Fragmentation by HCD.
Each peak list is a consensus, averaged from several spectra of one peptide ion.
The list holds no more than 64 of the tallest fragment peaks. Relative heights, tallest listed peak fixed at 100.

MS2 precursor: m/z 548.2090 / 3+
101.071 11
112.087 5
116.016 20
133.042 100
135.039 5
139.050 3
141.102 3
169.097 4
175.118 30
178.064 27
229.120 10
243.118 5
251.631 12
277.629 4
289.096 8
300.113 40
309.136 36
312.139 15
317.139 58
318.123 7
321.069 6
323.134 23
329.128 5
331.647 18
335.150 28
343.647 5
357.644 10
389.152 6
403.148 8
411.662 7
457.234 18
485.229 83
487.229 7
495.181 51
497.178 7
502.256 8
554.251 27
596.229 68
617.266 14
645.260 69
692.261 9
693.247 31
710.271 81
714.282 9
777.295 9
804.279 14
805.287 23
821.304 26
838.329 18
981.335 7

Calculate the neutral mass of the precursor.
First m/z − 1.00728, then × 3: 1641.605 Da.

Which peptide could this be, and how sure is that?
C(cam)RPAC(cam)C(cam)QNTC(cam)C(cam)R
Conf.: 99%

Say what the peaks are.
133.04 -> a1 | 485.23 -> b4 | 710.27 -> y5 | 645.26 -> b5 | 596.23 -> y4 | 317.14 -> b2 | 495.18 -> y3 | 300.11 -> b2-NH3 | 693.25 -> y5-NH3 | 175.12 -> y1 | 335.15 -> y2 | 821.30 -> y6-NH3 | 805.29 -> b6 | 323.13 -> b5^2+ | 838.33 -> y6 | 457.23 -> a4 | 617.27 -> a5 | 101.07 -> Q immonium | 692.26 -> y5-H2O | 777.30 -> a6 | 403.15 -> b6^2+ | 289.10 -> internal C(cam)Q | 981.34 -> y7-NH3 | 318.12 -> y2-NH3 | 321.07 -> internal C(cam)C(cam) | 243.12 -> b4^2+ | 329.13 -> internal PAC(cam) | 112.09 -> R-NH3 immonium | 169.10 -> internal PA | 141.10 -> internal PA-CO

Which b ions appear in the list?
b2, b4, b5 and b6.

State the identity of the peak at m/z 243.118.
The m/z 243.118 peak is b4^2+, meaning the first 4 residues (CRPA), charge 2+.